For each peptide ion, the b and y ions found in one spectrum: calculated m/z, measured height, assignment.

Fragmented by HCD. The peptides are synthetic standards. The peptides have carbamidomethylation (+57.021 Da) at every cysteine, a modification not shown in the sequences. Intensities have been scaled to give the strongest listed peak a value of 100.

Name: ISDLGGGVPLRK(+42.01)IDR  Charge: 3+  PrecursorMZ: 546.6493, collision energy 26
• 175.12,3 y1
• 201.12,10 b2
• 316.15,16 b3
• 429.23,2 b4
• 470.29,3 y7 2+
• 548.34,3 y9 2+
• 576.85,17 y10 2+
• 605.36,98 y11 2+
• 661.90,33 y12 2+
• 719.41,79 y13 2+
• 762.93,100 y14 2+

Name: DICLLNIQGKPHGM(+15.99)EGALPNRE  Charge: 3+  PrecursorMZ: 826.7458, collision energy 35
• 148.06,1 y1
• 229.12,24 b2
• 304.16,2 y2
• 389.15,100 b3
• 418.20,2 y3
• 502.23,30 b4
• 515.26,35 y4
• 613.78,7 y11 2+
• 615.32,7 b5
• 628.34,7 y5
• 662.31,19 y12 2+
• 699.38,3 y6
• 723.88,1 b13 2+
• 726.36,4 y13 2+
• 729.36,3 b6
• 754.87,12 y14 2+
• 756.40,13 y7
• 818.90,7 y15 2+
• 842.44,3 b7
• 875.44,8 y16 2+
• 885.44,5 y8
• 932.46,12 y17 2+
• 989.00,11 y18 2+
• 1027.52,1 b9
• 1032.48,1 y9
• 1045.54,4 y19 2+
• 1089.50,6 y10
• 1125.56,2 y20 2+
• 1226.56,1 y11
• 1323.61,8 y12

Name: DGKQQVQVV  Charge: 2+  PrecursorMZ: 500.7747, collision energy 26
• 118.09,28 y1
• 173.06,3 b2
• 217.15,62 y2
• 279.14,4 b5 2+
• 301.15,4 b3
• 328.67,20 b6 2+
• 345.21,12 y3
• 392.70,95 b7 2+
• 429.21,7 b4
• 442.24,28 b8 2+
• 444.28,3 y4
• 557.27,31 b5
• 656.34,56 b6
• 784.39,100 b7
• 828.49,2 y7
• 883.46,22 b8

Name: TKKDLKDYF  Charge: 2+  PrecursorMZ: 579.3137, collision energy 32
• 166.09,100 y1
• 230.15,40 b2
• 329.15,25 y2
• 357.73,4 b6 2+
• 358.24,3 b3
• 415.24,11 b7 2+
• 464.74,9 y7 2+
• 473.27,12 b4
• 496.77,48 b8 2+
• 528.79,20 y8 2+
• 572.27,21 y4
• 586.36,12 b5
• 685.36,20 y5
• 714.45,12 b6
• 800.38,23 y6
• 829.48,15 b7
• 928.48,92 y7

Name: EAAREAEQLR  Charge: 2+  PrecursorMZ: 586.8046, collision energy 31
• 175.12,69 y1
• 201.09,11 b2
• 288.20,8 y2
• 416.26,38 y3
• 428.23,14 b4
• 443.21,5 b8 2+
• 486.76,8 y8 2+
• 499.75,5 b9 2+
• 522.28,100 y9 2+
• 545.30,12 y4
• 557.27,13 b5
• 616.34,30 y5
• 628.30,5 b6
• 745.38,30 y6
• 757.35,39 b7
• 885.41,32 b8
• 998.49,31 b9

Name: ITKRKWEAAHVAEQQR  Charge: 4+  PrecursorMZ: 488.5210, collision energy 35
• 175.12,14 y1
• 215.14,6 b2
• 303.18,7 y2
• 314.22,2 b5 2+
• 316.16,1 y5 2+
• 365.70,3 y6 2+
• 407.26,3 b6 2+
• 407.90,20 b10 3+
• 431.24,25 y3
• 434.23,25 y7 2+
• 440.92,3 b11 3+
• 464.60,3 b12 3+
• 469.74,4 y8 2+
• 471.78,2 b7 2+
• 505.26,7 y9 2+
• 507.30,2 b8 2+
• 507.62,2 b13 3+
• 536.95,3 y13 3+
• 542.82,21 b9 2+
• 560.28,43 y4
• 569.78,4 y10 2+
• 579.65,25 y14 3+
• 611.35,75 b10 2+
• 613.33,77 y15 3+
• 627.43,2 b5
• 631.32,100 y5
• 660.88,2 b11 2+
• 662.82,1 y11 2+
• 726.87,1 y12 2+
• 730.38,29 y6
• 867.44,4 y7
• 938.48,1 y8
• 1084.63,3 b9

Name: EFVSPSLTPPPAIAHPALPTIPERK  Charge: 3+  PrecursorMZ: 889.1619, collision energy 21
• 277.12,14 b2
• 376.19,13 b3
• 463.22,20 b4
• 529.31,1 y4
• 560.27,1 b5
• 561.34,1 y10 2+
• 647.30,1 b6
• 760.39,10 b7
• 840.49,3 y7
• 854.50,4 y16 2+
• 861.44,14 b8
• 903.03,100 y17 2+
• 953.55,45 y18 2+
• 1010.09,6 y19 2+
• 1053.61,7 y20 2+
• 1102.13,64 y21 2+
• 1121.67,3 y10
• 1145.65,21 y22 2+
• 1195.18,3 y23 2+

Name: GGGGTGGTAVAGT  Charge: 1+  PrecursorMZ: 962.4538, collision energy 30
• 229.09,12 b4
• 248.12,8 y3
• 330.14,46 b5
• 347.19,8 y4
• 387.16,29 b6
• 444.18,33 b7
• 545.23,71 b8
• 616.27,100 b9
• 715.34,96 b10
• 734.37,8 y9
• 786.37,62 b11
• 843.40,33 b12

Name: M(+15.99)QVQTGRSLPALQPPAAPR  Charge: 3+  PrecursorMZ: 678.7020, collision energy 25
• 256.15,5 y5 2+
• 272.17,2 y2
• 276.10,13 b2
• 304.68,40 y6 2+
• 375.17,12 b3
• 452.72,6 b8 2+
• 503.23,2 b4
• 509.26,9 b9 2+
• 509.30,12 y10 2+
• 511.30,14 y5
• 557.79,5 b10 2+
• 593.31,22 b11 2+
• 608.35,100 y6
• 609.35,26 y12 2+
• 649.85,14 b12 2+
• 713.88,17 b13 2+
• 715.91,4 y14 2+
• 736.41,16 y7
• 762.40,2 b14 2+
• 766.44,8 y15 2+
• 830.47,20 y16 2+
• 849.49,5 y8
• 880.00,19 y17 2+
• 904.43,1 b8
• 920.53,3 y9
• 944.03,2 y18 2+
• 1017.51,19 b9
• 1017.58,6 y10
• 1185.60,4 b11
• 1298.69,7 b12
• 1426.75,9 b13

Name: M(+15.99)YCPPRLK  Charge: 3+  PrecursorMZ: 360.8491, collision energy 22
• 147.11,6 y1
• 208.65,1 y3 2+
• 257.18,11 y4 2+
• 260.20,3 y2
• 305.71,100 y5 2+
• 311.11,5 b2
• 385.72,63 y6 2+
• 411.18,2 b6 2+
• 416.30,2 y3
• 467.25,17 y7 2+
• 471.14,5 b3
• 513.35,15 y4
• 610.40,30 y5

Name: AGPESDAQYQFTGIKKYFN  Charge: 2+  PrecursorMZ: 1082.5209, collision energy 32
• 129.07,2 b2
• 133.06,9 y1
• 226.12,38 b3
• 280.13,22 y2
• 355.16,42 b4
• 442.19,14 b5
• 443.19,12 y3
• 557.22,44 b6
• 571.29,81 y4
• 628.26,65 b7
• 699.38,100 y5
• 704.87,4 y11 2+
• 756.32,34 b8
• 804.41,10 y13 2+
• 812.47,11 y6
• 861.43,6 b16 2+
• 861.93,4 y14 2+
• 869.49,44 y7
• 905.44,15 y15 2+
• 919.38,30 b9
• 942.96,11 b17 2+
• 970.54,40 y8
• 1016.49,12 b18 2+
• 1018.49,34 y17 2+
• 1047.00,15 y18 2+
• 1117.60,43 y9
• 1194.51,5 b11
• 1245.66,25 y10
• 1408.73,45 y11
• 1465.66,5 b14
• 1536.78,15 y12
• 1607.82,22 y13
• 1721.85,5 b16
• 1722.85,13 y14
• 1809.88,9 y15

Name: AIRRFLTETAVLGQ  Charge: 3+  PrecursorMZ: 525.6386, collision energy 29
• 147.08,24 y1
• 204.10,31 y2
• 317.18,5 y3
• 494.29,2 b8 2+
• 544.81,3 b9 2+
• 580.33,32 b10 2+
• 629.87,100 b11 2+
• 686.41,74 b12 2+
• 714.92,54 b13 2+

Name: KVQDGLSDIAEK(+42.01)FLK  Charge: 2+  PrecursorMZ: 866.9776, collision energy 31
• 147.11,30 y1
• 228.17,15 b2
• 260.20,30 y2
• 356.23,13 b3
• 407.27,36 y3
• 471.26,68 b4
• 577.37,43 y4
• 641.36,22 b6
• 663.85,18 b12 2+
• 706.41,23 y5
• 728.39,13 b7
• 737.38,5 b13 2+
• 753.40,13 y13 2+
• 777.45,49 y6
• 802.93,4 y14 2+
• 843.42,23 b8
• 890.53,35 y7
• 956.50,20 b9
• 1005.56,26 y8
• 1027.54,19 b10
• 1092.59,100 y9
• 1156.58,29 b11
• 1205.68,14 y10
• 1262.70,99 y11
• 1326.69,27 b12
• 1377.73,59 y12
• 1473.76,19 b13
• 1505.78,35 y13
• 1586.84,12 b14
• 1604.85,22 y14